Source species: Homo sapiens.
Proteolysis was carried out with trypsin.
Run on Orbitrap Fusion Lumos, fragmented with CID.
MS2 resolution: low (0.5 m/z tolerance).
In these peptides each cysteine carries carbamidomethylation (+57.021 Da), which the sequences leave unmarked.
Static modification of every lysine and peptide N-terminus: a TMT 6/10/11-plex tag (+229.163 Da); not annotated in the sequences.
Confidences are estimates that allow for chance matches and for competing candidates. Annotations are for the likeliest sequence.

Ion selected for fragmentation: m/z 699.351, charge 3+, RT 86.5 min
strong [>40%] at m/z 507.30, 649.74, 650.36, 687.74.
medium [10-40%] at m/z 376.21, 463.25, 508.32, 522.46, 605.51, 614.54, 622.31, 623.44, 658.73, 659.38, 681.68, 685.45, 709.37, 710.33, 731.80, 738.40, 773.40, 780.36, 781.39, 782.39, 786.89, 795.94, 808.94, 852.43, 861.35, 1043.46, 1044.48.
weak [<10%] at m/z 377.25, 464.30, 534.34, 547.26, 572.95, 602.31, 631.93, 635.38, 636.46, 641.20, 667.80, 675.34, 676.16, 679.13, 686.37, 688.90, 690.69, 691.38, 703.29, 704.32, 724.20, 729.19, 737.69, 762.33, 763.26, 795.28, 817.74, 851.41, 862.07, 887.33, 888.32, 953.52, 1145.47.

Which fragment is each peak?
{"376.21": "y(1)", "377.25": "y(1) isotope", "507.30": "y(2)", "508.32": "y(2) isotope", "522.46": "b(7)^2+", "572.95": "b(8)^2+", "602.31": "b(3)", "622.31": "y(3)", "649.74": "b(10)-H2O^2+", "658.73": "b(10)^2+", "675.34": "a(4)", "685.45": "b(11)-H2O^2+ or b(4)-H2O", "691.38": "y(4)-H2O", "703.29": "b(4)", "709.37": "y(4)", "710.33": "y(4) isotope", "762.33": "y(5)-H2O", "780.36": "y(5)", "781.39": "y(5) isotope", "795.28": "b(13)^2+", "851.41": "y(6)", "861.35": "b(14)^2+", "1043.46": "b(7)"}

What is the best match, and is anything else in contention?
- DEQTPGWTTAASDMK	99%